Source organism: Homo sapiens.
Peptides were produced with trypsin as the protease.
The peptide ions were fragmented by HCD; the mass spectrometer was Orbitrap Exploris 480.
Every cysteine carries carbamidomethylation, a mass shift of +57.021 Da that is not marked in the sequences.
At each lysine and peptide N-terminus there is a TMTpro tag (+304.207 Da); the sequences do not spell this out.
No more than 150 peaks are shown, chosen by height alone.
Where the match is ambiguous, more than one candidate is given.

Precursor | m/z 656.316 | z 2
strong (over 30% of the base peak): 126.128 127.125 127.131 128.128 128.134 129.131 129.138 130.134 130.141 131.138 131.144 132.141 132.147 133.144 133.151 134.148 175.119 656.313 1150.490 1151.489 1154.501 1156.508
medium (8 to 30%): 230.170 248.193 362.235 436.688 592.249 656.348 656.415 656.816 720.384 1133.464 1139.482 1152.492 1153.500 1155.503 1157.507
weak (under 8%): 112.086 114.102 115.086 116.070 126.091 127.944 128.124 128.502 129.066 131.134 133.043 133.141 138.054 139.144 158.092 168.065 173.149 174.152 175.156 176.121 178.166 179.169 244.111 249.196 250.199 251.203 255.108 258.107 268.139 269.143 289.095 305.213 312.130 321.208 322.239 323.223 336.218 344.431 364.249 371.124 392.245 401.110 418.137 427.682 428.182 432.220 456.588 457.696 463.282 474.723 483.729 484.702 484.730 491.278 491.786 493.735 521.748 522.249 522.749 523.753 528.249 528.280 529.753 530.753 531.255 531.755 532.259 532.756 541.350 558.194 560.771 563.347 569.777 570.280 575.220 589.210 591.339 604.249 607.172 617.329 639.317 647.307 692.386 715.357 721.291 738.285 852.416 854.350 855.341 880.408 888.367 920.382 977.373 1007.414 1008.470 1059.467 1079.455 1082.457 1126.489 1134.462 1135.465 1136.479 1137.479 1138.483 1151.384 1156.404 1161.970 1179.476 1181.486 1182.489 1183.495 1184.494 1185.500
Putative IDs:
1. SAQECQER [0.99]
Modifications: only the fixed ones; Formula: C45[13C]7H87N15[15N]2O20S; Calculated monoisotopic mass: 1310.6210 Da; Explained intensity: 64%; Backbone bonds with an ion: 7 of 7; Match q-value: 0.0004; Precursor neutral mass: 1310.617 Da
Peak assignments:
imm R-NH3	112.086
tag reporter	126.128
tag reporter	127.125
tag reporter	127.131
tag reporter	128.124
tag reporter	128.128
tag reporter	128.134
tag reporter	129.131
tag reporter	129.138
tag reporter	130.134
tag reporter	130.141
tag reporter	131.134
tag reporter	131.138
tag reporter	131.144
tag reporter	132.141
tag reporter	132.147
imm C(cam)	133.043
tag reporter	133.141
tag reporter	133.144
tag reporter	133.151
tag reporter	134.148
y1-NH3	158.092
y1	175.119
y1 iso1	176.121
whole tag	305.213
a1	364.249
b1	392.245
y3	432.220
b2	463.282
a3	563.347
y4-NH3	575.220
b3	591.339
y4	592.249
precursor-H2O^2+	647.307
precursor^2+	656.313
precursor^2+ iso1	656.816
a4	692.386
b4	720.384
y5	721.291
a5	852.416
b5	880.408
y7	920.382
b6	1008.470